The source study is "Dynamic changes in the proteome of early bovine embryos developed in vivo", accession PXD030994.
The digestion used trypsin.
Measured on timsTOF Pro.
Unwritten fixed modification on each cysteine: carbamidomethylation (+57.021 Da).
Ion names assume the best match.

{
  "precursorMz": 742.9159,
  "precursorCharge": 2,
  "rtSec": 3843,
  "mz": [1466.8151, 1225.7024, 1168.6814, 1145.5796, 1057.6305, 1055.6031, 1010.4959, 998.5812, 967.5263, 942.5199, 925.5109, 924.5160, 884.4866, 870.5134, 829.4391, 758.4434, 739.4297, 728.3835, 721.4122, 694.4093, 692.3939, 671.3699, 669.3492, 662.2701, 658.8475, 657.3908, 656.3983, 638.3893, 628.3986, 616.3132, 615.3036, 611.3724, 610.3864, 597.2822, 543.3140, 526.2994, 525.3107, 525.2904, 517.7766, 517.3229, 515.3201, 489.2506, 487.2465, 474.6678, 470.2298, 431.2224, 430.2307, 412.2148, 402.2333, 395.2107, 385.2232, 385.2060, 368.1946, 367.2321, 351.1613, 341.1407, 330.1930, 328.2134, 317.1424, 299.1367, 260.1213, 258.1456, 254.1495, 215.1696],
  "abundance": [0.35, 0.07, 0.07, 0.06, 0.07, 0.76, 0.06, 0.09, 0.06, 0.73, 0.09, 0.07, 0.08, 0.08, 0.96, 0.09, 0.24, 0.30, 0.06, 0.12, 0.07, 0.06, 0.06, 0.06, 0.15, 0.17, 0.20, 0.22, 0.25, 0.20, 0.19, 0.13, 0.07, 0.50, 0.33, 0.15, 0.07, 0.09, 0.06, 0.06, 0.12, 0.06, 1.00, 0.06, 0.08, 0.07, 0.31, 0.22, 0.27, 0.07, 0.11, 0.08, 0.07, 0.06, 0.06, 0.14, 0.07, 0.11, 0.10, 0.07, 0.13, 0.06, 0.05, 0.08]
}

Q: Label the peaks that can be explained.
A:
258.1456 y2-NH3
260.1213 b3
299.1367 b4-H2O
317.1424 b4
341.1407 QPD internal
402.2333 a5
412.2148 b5-H2O
430.2307 b5
487.2465 y4
525.2904 b6-H2O
543.3140 b6
615.3036 y5
628.3986 a7
638.3893 b7-H2O
656.3983 b7
692.3939 y13++
728.3835 y6
739.4297 b8-H2O
829.4391 y7
870.5134 b9
924.5160 y8-H2O
942.5199 y8
998.5812 b10
1055.6031 y9
1168.6814 y10
1225.7024 y11

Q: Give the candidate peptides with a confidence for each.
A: TGTGLLLTLQPDQK - 99%

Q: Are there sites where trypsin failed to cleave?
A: It has none.